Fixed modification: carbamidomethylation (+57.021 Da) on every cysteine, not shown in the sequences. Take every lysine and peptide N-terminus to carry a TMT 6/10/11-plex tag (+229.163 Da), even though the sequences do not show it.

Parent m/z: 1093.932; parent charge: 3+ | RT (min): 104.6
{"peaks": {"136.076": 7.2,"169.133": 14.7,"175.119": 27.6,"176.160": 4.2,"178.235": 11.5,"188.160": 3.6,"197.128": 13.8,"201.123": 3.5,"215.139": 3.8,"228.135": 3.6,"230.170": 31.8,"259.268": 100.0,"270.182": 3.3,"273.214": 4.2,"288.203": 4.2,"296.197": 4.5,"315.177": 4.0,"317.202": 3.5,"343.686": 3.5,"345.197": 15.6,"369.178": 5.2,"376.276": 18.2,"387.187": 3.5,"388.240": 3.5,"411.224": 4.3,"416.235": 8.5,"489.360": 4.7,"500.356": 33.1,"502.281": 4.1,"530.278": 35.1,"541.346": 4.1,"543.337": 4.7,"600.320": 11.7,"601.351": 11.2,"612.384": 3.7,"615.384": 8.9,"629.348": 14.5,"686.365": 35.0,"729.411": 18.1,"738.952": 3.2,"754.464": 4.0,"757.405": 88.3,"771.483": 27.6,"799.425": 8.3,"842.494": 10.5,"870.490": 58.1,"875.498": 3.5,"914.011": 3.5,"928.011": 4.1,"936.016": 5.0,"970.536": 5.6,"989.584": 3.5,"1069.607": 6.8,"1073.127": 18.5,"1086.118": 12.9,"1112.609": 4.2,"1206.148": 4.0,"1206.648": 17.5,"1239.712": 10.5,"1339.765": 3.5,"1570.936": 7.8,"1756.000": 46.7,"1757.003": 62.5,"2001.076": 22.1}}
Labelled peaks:
757.41 b6
1757.00 y16 iso1
870.49 b7
1756.00 y16
530.28 b3
686.37 b5
500.36 y4
230.17 tag ion
175.12 y1
771.48 y6
729.41 a6
345.20 b1
169.13 int. PV-28
629.35 b4
197.13 int. PV
601.35 a4
842.49 a7
1239.71 y11-17
615.38 y5
416.24 b2
1069.61 y9-17
970.54 y8-17
936.02 y17(2+)
296.20 int. PVV
411.22 int. PVVD
288.20 y2
502.28 a3
754.46 y6-17
215.14 int. TL
228.14 int. VGA
317.20 a1
201.12 int. VT
388.24 a2
270.18 int. LVG
Possible peptides:
#1 DANVGAIPVVDEDGETLVGIVTDRDLVLR - 99%
Mods: only the fixed ones
Matched intensity: 67%
Backbone bonds with an ion: 14 of 28
Protein match: Uncharacterized protein YlbB (ylbB, O34682)
Protein positions: 30-58
Species: Bacillus subtilis
Measured neutral mass: 3278.774 Da

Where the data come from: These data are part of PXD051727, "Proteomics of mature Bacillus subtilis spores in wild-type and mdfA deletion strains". Species sampled: Bacillus subtilis PY79. Sample details: strain: PY79; material: mature spores; extract: high pH reversed-phase peptide fraction; fraction: 2. Proteolysis: trypsin. The instrument was Orbitrap Fusion.